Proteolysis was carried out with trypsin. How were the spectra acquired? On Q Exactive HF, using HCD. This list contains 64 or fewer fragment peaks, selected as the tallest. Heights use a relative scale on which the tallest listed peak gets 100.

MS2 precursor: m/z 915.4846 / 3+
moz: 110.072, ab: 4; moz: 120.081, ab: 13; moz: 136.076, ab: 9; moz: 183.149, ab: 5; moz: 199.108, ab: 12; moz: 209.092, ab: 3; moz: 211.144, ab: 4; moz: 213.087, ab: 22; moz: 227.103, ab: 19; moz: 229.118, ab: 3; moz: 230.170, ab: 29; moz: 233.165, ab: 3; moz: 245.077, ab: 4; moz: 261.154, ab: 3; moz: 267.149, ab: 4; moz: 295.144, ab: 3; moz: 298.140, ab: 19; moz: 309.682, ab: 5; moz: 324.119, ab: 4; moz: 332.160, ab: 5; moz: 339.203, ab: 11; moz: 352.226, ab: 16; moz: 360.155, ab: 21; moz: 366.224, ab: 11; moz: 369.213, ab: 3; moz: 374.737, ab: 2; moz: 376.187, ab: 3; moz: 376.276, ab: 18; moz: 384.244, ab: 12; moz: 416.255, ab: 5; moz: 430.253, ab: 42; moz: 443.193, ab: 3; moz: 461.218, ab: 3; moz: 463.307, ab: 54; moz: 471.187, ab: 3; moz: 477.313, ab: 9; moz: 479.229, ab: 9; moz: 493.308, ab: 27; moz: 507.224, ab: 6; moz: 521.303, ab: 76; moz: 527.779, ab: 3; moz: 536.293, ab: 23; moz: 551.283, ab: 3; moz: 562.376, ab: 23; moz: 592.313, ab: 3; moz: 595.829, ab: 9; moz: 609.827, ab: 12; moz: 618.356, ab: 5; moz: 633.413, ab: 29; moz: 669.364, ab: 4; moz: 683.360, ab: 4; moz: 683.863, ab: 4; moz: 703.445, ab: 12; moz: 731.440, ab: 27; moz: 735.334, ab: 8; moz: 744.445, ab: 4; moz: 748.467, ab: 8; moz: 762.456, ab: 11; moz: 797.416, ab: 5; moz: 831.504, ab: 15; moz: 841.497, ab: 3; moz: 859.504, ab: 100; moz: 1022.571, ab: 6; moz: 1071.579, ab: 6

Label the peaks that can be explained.
immonium H (110.07) | immonium F (120.08) | immonium Y (136.08) | internal PL-CO (183.15) | internal PE-CO (199.11) | internal PE-H2O (209.09) | internal PL (211.14) | internal PD (213.09) | internal PE (227.10) | internal LD (229.12) | whole tag (230.17) | internal DE (245.08) | b3++ (261.15) | internal FF-CO (267.15) | internal FF (295.14) | internal PEA (298.14) | b4++ (309.68) | internal PLQ (339.20) | internal PDF (360.16) | b5++ (366.22) | internal FLD (376.19) | y1 (376.28) | b2 (384.24) | b6++ (430.25) | y2 (463.31) | a3 (493.31) | internal PDFF (507.22) | b3 (521.30) | b8-NH3++ (527.78) | b8++ (536.29) | internal PLQPD (551.28) | y3 (562.38) | b9++ (609.83) | b4 (618.36) | y4 (633.41) | b10++ (683.36) | b10++ isotope (683.86) | a5 (703.45) | b5 (731.44) | internal PDFFLD (735.33) | y5-H2O (744.45) | y5 (762.46) | b12++ (797.42) | a6 (831.50) | b6 (859.50) | y7 (1022.57) | b8 (1071.58)

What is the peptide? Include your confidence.
[+229.1629]-PGHPLQPDFFLDEYPEAVSK[+229.1629]
Match confidence: near certain, 99%

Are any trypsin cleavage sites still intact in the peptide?
It has none.

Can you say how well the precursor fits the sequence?
Expected m/z 915.4827; deviation +2.1 ppm.